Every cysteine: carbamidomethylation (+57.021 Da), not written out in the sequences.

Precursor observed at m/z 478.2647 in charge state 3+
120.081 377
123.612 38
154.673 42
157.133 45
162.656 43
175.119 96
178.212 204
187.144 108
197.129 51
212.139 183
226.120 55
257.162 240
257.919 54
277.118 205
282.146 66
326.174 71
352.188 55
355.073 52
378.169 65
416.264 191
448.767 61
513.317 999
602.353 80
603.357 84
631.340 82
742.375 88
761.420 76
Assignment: IESLSAATFPGALR (prob. 90%)
Molecular formula: C64H105N17O20; Error: +0.1 ppm; Explained intensity: 53%; Bonds covered: 3 of 13; Protein match: Uncharacterized protein LOC113498092 (LOC113498092, A0A7E5W1K9); Protein positions: 13-26; Measured neutral mass: 1431.772 Da; Residues whose order the peaks leave open: I1-F9, G11-L13
Peak labels:
120.081 377 Imm-F
123.612 38 ?
154.673 42 ?
157.133 45 ?
162.656 43 ?
175.119 96 y(1)
178.212 204 ?
187.144 108 ?
197.129 51 ?
212.139 183 ?
226.120 55 internal PGA
257.162 240 y(5)^2+
257.919 54 ?
277.118 205 ?
282.146 66 ?
326.174 71 ?
352.188 55 ?
355.073 52 ?
378.169 65 ?
416.264 191 y(4)
448.767 61 ?
513.317 999 y(5)
602.353 80 ?
603.357 84 ?
631.340 82 ?
742.375 88 ?
761.420 76 ?

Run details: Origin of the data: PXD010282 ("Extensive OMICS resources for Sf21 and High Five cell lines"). Species in the dataset: Spodoptera frugiperda and Trichoplusia ni. Recorded for this sample: strain: High Five; material: cells; extract: tryptic peptides, high pH reversed-phase prefractionated; method: MaxQuant Andromeda peak list, HCD FTMS. Digestion of the proteins employed trypsin. Multiply charged fragments may be listed at their singly charged m/z, since the data were charge-deconvoluted.